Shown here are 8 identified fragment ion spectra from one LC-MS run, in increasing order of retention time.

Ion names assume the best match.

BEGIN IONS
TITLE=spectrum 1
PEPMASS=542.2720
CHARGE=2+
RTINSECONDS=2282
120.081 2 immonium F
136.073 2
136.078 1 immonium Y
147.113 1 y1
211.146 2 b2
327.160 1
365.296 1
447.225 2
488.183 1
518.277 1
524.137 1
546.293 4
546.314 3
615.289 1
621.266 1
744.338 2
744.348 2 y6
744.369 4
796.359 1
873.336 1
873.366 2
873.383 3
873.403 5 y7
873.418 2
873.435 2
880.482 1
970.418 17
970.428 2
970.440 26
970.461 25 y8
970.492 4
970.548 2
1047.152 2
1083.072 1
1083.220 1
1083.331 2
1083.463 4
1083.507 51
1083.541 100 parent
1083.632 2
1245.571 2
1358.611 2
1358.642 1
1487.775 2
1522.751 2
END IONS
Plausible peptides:
- LPEESFAYK, fairly confident

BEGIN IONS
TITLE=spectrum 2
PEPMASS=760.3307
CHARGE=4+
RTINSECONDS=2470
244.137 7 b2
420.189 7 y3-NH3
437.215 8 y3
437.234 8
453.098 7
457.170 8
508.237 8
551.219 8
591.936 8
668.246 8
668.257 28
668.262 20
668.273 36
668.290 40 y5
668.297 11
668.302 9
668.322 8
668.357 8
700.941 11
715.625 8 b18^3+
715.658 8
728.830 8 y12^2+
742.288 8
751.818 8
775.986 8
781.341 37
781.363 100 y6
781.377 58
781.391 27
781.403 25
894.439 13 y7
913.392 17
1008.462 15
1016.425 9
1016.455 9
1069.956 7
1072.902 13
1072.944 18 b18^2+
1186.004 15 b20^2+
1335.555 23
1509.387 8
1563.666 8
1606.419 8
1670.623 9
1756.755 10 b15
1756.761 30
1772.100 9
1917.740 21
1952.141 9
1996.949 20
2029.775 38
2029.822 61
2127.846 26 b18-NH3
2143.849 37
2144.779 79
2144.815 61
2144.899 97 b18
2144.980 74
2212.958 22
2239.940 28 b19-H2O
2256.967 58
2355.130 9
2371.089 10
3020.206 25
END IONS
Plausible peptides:
- SRHQEEEEQGRESSSC(cam)NNLLC(cam)AFDR, fairly confident

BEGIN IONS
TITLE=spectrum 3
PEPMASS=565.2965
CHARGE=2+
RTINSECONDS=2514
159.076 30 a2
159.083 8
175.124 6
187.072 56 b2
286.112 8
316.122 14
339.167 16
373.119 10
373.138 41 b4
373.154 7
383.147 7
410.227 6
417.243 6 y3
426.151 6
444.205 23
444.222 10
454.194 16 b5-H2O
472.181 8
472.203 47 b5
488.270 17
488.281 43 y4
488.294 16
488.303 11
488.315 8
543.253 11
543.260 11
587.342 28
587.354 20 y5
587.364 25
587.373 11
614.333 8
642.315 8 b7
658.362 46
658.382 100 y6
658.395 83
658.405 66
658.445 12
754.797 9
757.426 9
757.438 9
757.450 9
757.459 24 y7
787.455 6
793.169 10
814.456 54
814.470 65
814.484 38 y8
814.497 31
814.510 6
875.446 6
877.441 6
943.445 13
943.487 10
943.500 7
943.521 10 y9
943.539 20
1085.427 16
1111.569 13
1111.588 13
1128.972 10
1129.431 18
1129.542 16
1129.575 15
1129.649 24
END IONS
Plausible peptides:
- DAEGVAVAELR, confident

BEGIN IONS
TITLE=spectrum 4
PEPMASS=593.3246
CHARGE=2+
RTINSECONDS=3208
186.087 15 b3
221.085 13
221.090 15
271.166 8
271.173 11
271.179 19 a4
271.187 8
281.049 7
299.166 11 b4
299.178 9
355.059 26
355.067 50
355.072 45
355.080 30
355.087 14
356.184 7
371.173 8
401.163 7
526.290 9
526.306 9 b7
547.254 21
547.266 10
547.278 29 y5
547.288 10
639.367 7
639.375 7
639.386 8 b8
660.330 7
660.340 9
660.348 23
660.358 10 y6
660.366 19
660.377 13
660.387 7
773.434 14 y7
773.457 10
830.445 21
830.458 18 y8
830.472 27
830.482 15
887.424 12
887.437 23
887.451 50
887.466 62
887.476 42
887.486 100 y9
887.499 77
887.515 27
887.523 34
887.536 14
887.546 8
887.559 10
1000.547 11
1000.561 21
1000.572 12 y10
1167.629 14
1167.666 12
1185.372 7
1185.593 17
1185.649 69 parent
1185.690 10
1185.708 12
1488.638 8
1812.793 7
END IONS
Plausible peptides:
- GGALGGLLGDDIK, confident

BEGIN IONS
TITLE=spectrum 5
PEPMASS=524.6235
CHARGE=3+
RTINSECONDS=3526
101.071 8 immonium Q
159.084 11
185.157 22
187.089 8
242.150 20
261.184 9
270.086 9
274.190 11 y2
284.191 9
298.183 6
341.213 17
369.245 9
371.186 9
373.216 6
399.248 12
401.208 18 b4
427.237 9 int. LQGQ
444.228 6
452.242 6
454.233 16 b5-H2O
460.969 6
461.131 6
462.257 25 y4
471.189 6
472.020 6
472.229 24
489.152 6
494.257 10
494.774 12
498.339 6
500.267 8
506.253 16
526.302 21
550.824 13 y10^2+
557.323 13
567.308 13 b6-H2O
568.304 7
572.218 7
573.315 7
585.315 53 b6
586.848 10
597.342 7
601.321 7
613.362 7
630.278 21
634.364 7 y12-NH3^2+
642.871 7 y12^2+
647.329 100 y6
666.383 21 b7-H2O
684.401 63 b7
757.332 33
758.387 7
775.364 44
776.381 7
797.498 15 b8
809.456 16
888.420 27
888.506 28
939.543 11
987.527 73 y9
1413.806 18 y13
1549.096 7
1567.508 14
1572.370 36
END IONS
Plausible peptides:
- ASEIAIVLQGQGMVR, confident

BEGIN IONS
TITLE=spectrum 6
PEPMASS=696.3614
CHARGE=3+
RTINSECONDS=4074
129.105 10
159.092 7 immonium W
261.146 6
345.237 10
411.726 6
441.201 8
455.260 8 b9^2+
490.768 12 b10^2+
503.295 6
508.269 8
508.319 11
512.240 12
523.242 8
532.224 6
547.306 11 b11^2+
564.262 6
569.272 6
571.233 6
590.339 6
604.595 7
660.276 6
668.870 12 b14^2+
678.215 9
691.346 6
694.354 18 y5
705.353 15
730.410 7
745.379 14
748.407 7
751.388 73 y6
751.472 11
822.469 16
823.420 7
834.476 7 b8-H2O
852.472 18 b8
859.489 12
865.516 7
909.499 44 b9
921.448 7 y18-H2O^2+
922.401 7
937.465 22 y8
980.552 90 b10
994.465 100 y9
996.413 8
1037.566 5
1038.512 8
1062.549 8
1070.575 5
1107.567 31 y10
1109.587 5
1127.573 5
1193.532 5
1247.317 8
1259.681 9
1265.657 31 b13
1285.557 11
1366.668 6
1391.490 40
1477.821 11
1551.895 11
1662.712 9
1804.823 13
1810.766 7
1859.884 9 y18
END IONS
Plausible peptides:
- VKPDLDALGALGDAGWYGIR, fairly confident

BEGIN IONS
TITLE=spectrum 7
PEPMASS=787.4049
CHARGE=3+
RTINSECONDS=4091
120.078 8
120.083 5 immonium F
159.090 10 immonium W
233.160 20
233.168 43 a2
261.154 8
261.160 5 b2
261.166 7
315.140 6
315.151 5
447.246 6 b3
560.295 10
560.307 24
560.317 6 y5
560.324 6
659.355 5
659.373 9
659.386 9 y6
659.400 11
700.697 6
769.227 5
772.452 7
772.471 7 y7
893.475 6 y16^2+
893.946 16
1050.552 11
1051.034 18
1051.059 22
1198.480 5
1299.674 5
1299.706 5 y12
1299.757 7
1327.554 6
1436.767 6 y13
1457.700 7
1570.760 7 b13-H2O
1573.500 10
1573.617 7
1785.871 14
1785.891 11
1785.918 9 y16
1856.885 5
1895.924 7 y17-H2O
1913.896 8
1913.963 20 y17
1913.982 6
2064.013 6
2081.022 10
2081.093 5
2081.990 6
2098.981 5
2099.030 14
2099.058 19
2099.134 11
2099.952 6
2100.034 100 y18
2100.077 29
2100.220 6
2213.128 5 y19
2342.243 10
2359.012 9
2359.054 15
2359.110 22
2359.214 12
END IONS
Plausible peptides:
- FIWQSFDHPTDTLLVGQSLR, fairly confident

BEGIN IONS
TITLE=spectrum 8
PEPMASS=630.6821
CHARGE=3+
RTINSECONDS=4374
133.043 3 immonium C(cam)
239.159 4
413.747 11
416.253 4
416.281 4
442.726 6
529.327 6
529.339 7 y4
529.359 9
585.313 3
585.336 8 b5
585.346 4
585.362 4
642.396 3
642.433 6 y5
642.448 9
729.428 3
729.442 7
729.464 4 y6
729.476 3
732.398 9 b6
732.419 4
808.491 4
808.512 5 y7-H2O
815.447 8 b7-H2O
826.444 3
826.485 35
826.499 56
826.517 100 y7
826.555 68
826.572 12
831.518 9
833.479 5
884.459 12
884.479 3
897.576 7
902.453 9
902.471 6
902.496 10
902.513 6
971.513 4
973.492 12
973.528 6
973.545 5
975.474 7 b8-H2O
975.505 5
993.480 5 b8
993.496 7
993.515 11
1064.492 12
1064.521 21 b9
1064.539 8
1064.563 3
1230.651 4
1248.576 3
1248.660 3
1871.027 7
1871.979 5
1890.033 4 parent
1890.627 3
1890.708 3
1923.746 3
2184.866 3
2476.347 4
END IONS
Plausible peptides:
- VPQFLFTC(cam)APSLLLQR, fairly confident

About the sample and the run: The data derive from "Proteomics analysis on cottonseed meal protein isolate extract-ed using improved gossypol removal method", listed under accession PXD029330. Sample from Gossypium hirsutum. The study developed an alkaline extraction with an acidified ethanol gossypol-removal step to make a cottonseed meal protein isolate fit for human food. Label-free shotgun proteomics compared the isolate before and after gossypol removal, with three biological replicates each. Digestibility fractions from an in vitro pepsin and trypsin/chymotrypsin assay were also profiled. Conditions of this sample: material: cottonseed meal protein isolate; treatment: gossypol removal (phosphoric acid in ethanol). Peptides were produced with trypsin as the protease. The data come from TripleTOF 6600.